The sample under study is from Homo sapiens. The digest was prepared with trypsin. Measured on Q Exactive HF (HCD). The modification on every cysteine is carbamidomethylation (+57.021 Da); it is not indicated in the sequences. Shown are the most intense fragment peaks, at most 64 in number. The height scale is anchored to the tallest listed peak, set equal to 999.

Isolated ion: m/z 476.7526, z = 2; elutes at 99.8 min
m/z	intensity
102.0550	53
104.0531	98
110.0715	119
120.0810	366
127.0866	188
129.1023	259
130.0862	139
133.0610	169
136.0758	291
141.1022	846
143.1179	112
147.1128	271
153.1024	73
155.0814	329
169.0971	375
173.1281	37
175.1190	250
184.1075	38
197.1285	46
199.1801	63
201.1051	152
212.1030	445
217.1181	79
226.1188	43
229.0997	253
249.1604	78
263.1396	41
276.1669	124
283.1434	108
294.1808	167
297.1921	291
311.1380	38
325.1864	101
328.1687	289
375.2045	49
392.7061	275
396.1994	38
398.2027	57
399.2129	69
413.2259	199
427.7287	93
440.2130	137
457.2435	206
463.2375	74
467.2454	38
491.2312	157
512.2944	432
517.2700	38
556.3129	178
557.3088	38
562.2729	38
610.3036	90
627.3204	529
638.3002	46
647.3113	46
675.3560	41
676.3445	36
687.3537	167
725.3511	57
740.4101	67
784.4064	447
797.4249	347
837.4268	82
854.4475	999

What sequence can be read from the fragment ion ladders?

For precursor m/z 476.7526 and charge 2+: neutral mass 951.491 Da.

Reading from the C-terminal end, the y series starts at water plus a proton (19.018):
y1 147.1128: +128.0950 = K
y2 294.1808: +147.0680 = F
y3 457.2435: +163.0627 = Y
y4 556.3129: +99.0694 = V
y5 687.3537: +131.0408 = M
y6 784.4064: +97.0527 = P
Between the last y ion and the whole peptide (MH+): 168.09 = a gap that could be A + P

Sequence with mass gaps: (168.09 Da)PMVYFK.

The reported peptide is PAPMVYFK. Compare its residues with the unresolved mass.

Gap 168.09 -> PA (168.090)
The peptide's calculated mass is 951.489 Da.

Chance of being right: 99%
Peak annotations: 104.05 M immonium; 120.08 F immonium; 129.10 y1-H2O+; 130.09 y1-NH3+; 136.08 Y immonium; 141.10 a2+; 147.11 y1+; 169.10 b2+; 294.18 y2+; 328.17 internal PMV; 392.71 y6++; 440.21 y3-NH3+; 457.24 y3+; 491.23 internal PMVY; 556.31 y4+; 638.30 internal PMVYF; 687.35 y5+; 784.41 y6+